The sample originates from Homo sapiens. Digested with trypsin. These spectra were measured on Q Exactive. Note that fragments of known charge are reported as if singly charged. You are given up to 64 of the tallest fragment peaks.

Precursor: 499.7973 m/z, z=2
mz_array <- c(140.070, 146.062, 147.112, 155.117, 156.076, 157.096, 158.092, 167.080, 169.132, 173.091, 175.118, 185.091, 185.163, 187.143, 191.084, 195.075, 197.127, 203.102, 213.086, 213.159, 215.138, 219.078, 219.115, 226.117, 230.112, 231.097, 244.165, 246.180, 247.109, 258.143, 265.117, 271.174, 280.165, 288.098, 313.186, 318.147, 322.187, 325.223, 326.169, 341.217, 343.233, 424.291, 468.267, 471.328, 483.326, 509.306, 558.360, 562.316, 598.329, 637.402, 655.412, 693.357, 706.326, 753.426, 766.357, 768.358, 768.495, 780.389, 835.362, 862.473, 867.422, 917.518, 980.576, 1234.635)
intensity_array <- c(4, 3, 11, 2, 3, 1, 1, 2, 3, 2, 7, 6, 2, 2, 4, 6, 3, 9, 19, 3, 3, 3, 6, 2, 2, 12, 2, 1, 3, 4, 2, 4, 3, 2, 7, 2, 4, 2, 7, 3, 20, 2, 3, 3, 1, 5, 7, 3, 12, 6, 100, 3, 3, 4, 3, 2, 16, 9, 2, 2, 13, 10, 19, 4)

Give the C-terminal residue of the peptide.
Lysine, symbol K.

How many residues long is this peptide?
Number of residues: 9.

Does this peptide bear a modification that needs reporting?
No modification to report.

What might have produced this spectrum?
ETLPSKPVK
Assignment confidence: high, 99%

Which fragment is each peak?
655.412 = y6; 343.233 = y3; 213.086 = b2-H2O; 768.495 = y7; 231.097 = b2; 147.112 = y1; 203.102 = a2; 326.169 = b3-H2O; 313.186 = int(PSK); 558.360 = y5; 637.402 = y6-H2O; 185.091 = int(PS); 509.306 = int(PSKPV); 197.127 = int(PV); 169.132 = int(PV-CO); 471.328 = y4; 215.138 = int(TL); 325.223 = y3-H2O; 187.143 = int(TL-CO); 167.080 = int(PS-H2O); 246.180 = y2; 157.096 = int(PS-CO)

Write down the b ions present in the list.
b2.

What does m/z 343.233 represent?
What appears at m/z 343.233 is y3, namely the last 3 residues (PVK), charge 1+.